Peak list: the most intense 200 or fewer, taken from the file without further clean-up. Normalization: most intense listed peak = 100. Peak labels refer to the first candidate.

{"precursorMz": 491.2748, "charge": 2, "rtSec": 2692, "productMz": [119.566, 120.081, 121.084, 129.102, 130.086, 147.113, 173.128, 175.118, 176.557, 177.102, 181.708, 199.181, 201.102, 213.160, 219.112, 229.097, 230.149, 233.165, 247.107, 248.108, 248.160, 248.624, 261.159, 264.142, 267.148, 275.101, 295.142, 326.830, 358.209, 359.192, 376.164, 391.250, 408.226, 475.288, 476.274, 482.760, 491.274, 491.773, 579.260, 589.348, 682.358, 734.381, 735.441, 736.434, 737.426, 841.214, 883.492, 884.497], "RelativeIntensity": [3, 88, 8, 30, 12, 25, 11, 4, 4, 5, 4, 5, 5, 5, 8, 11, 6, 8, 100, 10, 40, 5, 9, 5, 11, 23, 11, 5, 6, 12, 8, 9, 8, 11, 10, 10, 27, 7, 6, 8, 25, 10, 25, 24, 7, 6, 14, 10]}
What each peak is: immonium F 120.081 | immonium F isotope 121.084 | y1-H2O+ 129.102 | y1-NH3+ 130.086 | y1+ 147.113 | internal-LV 213.160 | a2+ 219.112 | b2-H2O+ 229.097 | y2-H2O+ 230.149 | internal-FL-CO 233.165 | b2+ 247.107 | b2+ isotope 248.108 | y2+ 248.160 | internal-FL 261.159 | internal-FF-CO 267.148 | internal-FF 295.142 | y3-H2O+ 358.209 | y3-NH3+ 359.192 | b3-H2O+ 376.164 | internal-FFL 408.226 | y4+ 475.288 | precursor-NH3++ 482.760 | precursor++ 491.274 | precursor++ isotope 491.773 | b6+ 734.381 | y6+ 735.441
Candidate sequences:
- [Acetyl]-GFFLVQTK: very high
Formula: C48H72N10O12
Calculated monoisotopic mass: 980.5331 Da
Precursor error: +2.0 ppm
Matched intensity: 71%
Cleavages seen: 4 of 7
Order not shown by the fragments: G1-F2, F3-L4, V5-Q6

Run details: Source organism: Homo sapiens. enzyme=trypsin. Precursors were fragmented using HCD.